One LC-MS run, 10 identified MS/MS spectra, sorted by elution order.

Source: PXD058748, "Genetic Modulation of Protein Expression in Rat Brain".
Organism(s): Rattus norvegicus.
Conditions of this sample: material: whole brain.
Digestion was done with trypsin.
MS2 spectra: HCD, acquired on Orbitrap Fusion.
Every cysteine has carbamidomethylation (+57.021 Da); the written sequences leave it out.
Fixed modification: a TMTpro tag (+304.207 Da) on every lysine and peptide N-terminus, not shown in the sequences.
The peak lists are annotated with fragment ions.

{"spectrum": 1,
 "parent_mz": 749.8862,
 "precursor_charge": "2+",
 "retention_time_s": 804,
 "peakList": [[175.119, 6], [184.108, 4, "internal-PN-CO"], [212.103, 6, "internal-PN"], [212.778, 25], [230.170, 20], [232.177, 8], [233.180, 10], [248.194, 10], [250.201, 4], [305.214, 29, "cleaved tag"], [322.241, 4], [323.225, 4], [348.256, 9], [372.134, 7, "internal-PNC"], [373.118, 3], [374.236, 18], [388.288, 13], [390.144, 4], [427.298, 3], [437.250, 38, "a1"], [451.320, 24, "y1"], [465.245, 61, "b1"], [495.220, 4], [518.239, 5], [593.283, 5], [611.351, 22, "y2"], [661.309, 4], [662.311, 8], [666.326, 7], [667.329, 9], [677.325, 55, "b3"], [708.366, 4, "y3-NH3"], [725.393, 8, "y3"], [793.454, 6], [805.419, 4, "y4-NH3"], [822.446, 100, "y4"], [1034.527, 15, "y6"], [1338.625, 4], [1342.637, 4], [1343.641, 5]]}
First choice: CPDPNCK (prob. 0.99)
Molecular formula: C50[13C]14H105N13[15N]4O19S2
Calculated mass: 1497.7565 Da
Precursor error: +0.9 ppm
Backbone bonds with an ion: 5 of 6
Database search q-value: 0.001
Source protein: RBR-type E3 ubiquitin transferase (Rnf31, E9PU29)
Residues: 901-907

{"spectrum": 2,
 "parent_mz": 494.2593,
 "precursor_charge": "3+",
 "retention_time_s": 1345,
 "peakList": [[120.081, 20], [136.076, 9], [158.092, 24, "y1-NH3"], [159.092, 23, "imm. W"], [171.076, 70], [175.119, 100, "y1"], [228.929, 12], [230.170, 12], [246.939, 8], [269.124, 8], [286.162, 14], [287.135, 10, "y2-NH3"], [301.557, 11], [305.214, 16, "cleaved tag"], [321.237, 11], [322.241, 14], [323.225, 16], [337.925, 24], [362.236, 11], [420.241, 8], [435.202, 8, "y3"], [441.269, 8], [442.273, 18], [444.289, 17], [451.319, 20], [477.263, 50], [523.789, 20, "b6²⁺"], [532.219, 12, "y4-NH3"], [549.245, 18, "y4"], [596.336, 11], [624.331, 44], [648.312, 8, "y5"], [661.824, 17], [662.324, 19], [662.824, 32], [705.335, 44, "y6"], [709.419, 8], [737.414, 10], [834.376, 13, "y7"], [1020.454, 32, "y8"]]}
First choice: RWEGVNMER (prob. 0.99)
Molecular formula: C57[13C]7H102N18[15N]2O18S
Calculated mass: 1479.7577 Da
Precursor error: -1.1 ppm
Backbone bonds with an ion: 7 of 8
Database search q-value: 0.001
Source protein: Electron transfer flavoprotein-ubiquinone oxidoreductase, mitochondrial (Etfdh, Q6UPE1)
Residues: 55-63

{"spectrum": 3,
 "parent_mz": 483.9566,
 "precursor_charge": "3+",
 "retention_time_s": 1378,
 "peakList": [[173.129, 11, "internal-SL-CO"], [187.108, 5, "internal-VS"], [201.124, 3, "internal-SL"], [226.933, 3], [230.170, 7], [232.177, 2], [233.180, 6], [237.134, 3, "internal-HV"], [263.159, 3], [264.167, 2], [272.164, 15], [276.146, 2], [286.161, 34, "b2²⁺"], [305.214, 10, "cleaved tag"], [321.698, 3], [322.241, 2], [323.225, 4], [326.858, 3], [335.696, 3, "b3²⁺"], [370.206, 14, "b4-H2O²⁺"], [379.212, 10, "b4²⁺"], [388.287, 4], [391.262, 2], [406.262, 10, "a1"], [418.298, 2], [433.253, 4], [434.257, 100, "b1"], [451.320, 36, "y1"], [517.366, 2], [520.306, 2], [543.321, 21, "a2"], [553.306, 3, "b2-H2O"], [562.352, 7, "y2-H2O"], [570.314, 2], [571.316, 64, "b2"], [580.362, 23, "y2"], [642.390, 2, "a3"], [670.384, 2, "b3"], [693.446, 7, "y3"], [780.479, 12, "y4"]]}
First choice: EHVSLEK (prob. 0.99)
Molecular formula: C52[13C]14H110N12[15N]4O19
Calculated mass: 1448.8484 Da
Precursor error: -0.3 ppm
Backbone bonds with an ion: 6 of 6
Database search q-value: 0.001
Source protein: Spectrin repeat containing nuclear envelope protein 1 (Syne1, A0ABK0LEP2)
Residues: 3795-3801

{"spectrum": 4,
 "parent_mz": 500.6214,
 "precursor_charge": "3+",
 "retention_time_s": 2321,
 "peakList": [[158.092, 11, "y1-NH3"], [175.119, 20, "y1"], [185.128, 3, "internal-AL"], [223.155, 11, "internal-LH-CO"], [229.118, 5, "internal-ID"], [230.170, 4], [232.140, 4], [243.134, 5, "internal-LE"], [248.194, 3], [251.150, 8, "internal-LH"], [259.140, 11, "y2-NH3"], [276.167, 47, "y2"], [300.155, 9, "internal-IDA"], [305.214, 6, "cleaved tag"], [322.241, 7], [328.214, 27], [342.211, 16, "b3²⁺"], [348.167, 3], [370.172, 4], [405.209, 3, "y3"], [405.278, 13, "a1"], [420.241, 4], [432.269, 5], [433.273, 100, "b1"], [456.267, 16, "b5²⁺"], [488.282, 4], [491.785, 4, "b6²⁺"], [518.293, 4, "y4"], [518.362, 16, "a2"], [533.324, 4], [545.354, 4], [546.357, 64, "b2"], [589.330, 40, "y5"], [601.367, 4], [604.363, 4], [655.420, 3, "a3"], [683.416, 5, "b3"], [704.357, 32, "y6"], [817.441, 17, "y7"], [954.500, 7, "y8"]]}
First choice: QLHIDALETR (prob. 0.99)
Molecular formula: C59[13C]7H111N17[15N]2O20
Calculated mass: 1498.8428 Da
Precursor error: -0.3 ppm
Backbone bonds with an ion: 9 of 9
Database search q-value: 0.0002

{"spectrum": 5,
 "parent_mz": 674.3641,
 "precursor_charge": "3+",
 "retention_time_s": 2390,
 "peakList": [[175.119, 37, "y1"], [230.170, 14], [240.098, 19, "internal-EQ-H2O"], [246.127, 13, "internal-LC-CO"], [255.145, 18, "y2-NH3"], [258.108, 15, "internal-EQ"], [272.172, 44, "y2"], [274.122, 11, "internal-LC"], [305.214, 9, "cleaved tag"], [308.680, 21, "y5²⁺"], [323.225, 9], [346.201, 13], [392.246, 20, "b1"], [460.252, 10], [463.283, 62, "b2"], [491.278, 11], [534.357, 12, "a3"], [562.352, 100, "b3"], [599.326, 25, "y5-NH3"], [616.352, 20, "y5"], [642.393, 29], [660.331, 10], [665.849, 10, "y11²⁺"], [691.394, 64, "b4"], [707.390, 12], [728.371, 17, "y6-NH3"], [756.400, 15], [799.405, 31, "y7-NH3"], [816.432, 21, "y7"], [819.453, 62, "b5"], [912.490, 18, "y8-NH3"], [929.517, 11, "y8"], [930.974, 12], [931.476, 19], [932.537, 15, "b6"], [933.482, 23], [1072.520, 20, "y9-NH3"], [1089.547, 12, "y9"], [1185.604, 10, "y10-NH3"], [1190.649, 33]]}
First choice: SAVEQLCLAESTRPR (prob. 0.99)
Molecular formula: C78[13C]7H146N24[15N]2O28S
Calculated mass: 2020.0696 Da
Precursor error: +0.4 ppm
Backbone bonds with an ion: 11 of 14
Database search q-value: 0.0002
Source protein: Pleckstrin homology domain containing A5 (Plekha5, E9PTG5)
Residues: 1050-1064

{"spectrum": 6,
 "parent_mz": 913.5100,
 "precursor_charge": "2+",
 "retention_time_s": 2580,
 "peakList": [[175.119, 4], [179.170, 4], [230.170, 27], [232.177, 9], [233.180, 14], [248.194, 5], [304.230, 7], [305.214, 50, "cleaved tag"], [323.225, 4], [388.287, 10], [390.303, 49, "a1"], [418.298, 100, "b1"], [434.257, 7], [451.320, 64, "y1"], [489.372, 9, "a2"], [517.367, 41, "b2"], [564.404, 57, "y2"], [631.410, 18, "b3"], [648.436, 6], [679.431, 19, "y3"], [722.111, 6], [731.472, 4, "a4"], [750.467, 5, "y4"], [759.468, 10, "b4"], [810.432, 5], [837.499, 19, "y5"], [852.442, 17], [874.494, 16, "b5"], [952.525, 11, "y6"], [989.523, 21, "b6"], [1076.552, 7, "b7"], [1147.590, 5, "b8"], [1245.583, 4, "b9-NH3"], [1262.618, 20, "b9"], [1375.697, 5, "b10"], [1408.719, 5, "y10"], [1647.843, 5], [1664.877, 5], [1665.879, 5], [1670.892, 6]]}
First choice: LVNQDDSADLK (prob. 0.99)
Molecular formula: C66[13C]14H134N16[15N]4O27
Calculated mass: 1825.0078 Da
Precursor error: -1.3 ppm
Backbone bonds with an ion: 10 of 10
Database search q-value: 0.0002
Source protein: Microtubule crosslinking factor 1 (Mtcl1, A0A8I6AVZ7)
Residues: 488-498

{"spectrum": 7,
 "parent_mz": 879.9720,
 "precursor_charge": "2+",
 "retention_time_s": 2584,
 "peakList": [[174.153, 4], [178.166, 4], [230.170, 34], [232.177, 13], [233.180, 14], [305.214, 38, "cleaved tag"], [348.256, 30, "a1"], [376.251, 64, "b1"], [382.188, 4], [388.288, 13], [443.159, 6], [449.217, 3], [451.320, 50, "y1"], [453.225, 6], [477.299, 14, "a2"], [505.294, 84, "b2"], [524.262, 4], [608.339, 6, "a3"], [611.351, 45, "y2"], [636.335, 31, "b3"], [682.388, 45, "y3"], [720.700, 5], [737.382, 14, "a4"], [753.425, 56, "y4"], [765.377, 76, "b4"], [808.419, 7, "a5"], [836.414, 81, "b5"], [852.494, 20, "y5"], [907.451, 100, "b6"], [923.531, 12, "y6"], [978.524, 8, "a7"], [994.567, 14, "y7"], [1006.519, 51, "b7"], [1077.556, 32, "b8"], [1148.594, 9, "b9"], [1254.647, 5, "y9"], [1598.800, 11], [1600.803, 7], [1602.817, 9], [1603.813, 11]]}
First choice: AEMEAAVAACK (prob. 0.99)
Molecular formula: C62[13C]14H129N15[15N]4O23S2
Calculated mass: 1757.9301 Da
Precursor error: -0.4 ppm
Backbone bonds with an ion: 10 of 10
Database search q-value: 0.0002
Source protein: Methylmalonate-semialdehyde/malonate-semialdehyde dehydrogenase [acylating], mitochondrial (Aldh6a1, Q02253)
Residues: 77-87

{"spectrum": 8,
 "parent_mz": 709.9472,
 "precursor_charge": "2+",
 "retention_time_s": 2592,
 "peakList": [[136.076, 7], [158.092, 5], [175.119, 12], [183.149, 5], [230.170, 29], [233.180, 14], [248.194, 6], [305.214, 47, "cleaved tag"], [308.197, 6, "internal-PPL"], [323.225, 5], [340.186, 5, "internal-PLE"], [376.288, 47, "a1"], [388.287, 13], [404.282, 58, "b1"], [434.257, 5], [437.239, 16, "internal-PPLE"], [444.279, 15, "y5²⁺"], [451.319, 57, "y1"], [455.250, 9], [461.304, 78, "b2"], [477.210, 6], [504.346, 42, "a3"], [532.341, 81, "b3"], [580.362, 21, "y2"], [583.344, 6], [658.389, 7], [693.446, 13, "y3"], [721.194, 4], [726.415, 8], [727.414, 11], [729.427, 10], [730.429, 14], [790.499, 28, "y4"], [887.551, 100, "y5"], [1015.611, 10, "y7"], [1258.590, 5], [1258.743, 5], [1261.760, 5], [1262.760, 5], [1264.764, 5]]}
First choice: VGAPPLEK (prob. 0.99)
Molecular formula: C53[13C]14H113N11[15N]4O17
Calculated mass: 1417.8790 Da
Precursor error: +0.6 ppm
Backbone bonds with an ion: 7 of 7
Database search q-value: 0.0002
Source protein: Trifunctional enzyme subunit beta, mitochondrial (Hadhb, Q60587)
Residues: 410-417

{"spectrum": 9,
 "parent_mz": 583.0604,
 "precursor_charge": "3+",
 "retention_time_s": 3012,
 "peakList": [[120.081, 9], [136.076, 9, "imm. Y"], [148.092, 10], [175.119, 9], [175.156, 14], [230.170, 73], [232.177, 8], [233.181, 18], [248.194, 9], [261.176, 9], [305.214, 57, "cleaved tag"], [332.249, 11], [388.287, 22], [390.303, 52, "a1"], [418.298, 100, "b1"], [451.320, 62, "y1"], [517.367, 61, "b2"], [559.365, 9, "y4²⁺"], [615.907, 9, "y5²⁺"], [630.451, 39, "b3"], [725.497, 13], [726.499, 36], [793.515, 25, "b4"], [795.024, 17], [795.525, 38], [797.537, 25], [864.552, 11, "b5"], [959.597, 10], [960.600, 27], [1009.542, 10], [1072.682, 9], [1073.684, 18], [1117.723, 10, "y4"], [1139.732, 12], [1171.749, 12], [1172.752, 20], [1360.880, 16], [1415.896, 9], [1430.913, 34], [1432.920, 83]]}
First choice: IVLYAKK (prob. 0.99)
Molecular formula: C65[13C]21H146N12[15N]6O18
Calculated mass: 1746.1589 Da
Precursor error: +0.3 ppm
Backbone bonds with an ion: 6 of 6
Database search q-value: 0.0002
Source protein: Clathrin heavy chain 1 (Cltc, P11442)
Residues: 501-507

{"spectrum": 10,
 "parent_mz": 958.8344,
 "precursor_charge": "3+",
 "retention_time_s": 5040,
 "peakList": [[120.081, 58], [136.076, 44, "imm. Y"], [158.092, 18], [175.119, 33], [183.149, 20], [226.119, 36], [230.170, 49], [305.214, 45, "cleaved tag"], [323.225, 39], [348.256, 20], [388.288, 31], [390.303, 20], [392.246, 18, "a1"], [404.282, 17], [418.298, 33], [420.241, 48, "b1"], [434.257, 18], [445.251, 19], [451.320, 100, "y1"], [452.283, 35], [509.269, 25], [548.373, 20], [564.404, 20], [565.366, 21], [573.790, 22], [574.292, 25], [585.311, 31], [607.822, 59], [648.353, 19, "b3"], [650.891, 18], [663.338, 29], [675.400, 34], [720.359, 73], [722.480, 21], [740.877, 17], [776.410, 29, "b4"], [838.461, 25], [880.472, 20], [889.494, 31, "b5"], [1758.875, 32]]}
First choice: DLDQLVEMANYYALSHQQK (prob. 0.90)
Molecular formula: C115[13C]14H202N28[15N]4O39S
Calculated mass: 2873.4879 Da
Precursor error: -2.3 ppm
Backbone bonds with an ion: 5 of 18
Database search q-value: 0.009
Source protein: Sodium/calcium exchanger 3 (Slc8a3, P70549)
Residues: 331-349